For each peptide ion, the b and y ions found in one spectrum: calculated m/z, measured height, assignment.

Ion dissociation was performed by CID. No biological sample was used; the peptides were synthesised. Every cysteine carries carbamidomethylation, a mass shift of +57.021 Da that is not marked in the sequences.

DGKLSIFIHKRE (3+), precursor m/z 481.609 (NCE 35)
(285.161,24) y4(2+)
(301.151,4) b3
(304.162,6) y2
(341.703,10) y5(2+)
(414.235,10) b4
(415.238,12) y6(2+)
(432.257,38) y3
(437.755,10) b8(2+)
(471.780,14) y7(2+)
(506.285,6) b9(2+)
(515.296,44) y8(2+)
(569.315,36) y4
(570.332,12) b10(2+)
(571.838,100) y9(2+)
(614.351,8) b6
(635.885,12) y10(2+)
(648.383,2) b11(2+)
(664.396,6) y11(2+)
(682.399,10) y5
(761.419,12) b7
(829.468,4) y6
(874.503,4) b8

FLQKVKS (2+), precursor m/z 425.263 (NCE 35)
(234.145,23) y2
(261.160,50) b2
(295.187,3) y5(2+)
(333.213,9) y3
(351.729,13) y6(2+)
(372.742,71) b6(2+)
(389.218,11) b3
(461.308,21) y4
(517.313,9) b4
(589.367,100) y5
(616.382,25) b5
(702.451,9) y6
(744.477,6) b6

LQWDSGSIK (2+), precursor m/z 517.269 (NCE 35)
(242.150,28) b2
(428.229,3) b3
(460.727,7) y8(2+)
(491.282,4) y5
(543.256,2) b4
(606.309,9) y6
(792.389,100) y7

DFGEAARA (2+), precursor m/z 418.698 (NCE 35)
(246.156,8) y2
(263.103,57) b2
(287.651,2) y6(2+)
(317.193,18) y3
(320.124,8) b3
(361.185,7) y7(2+)
(374.175,20) b7(2+)
(388.230,42) y4
(449.167,23) b4
(517.273,8) y5
(520.204,13) b5
(574.294,100) y6
(591.241,5) b6
(747.342,1) b7